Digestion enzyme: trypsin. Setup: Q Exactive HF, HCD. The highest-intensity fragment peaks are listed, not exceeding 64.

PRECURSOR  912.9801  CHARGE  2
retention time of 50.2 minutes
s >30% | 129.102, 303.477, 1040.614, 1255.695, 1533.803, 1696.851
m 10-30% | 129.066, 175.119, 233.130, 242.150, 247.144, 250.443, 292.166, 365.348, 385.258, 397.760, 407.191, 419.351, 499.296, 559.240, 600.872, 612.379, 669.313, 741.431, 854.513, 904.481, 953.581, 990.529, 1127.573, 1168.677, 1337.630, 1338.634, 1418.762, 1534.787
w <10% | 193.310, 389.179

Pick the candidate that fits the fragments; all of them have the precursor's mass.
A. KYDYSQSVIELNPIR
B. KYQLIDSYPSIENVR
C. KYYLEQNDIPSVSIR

Best fit: A
Series b and y, matched ions: 15 for A, 4 for B and 4 for C.

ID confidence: 99%
Explained peaks:
175.119	y1
292.166	b2
385.258	y3
389.179	b3-H2O
407.191	b3
499.296	y4
612.379	y5
741.431	y6
854.513	y7
904.481	p-NH3^2
953.581	y8
1040.614	y9
1168.677	y10
1255.695	y11
1418.762	y12
1533.803	y13
1696.851	y14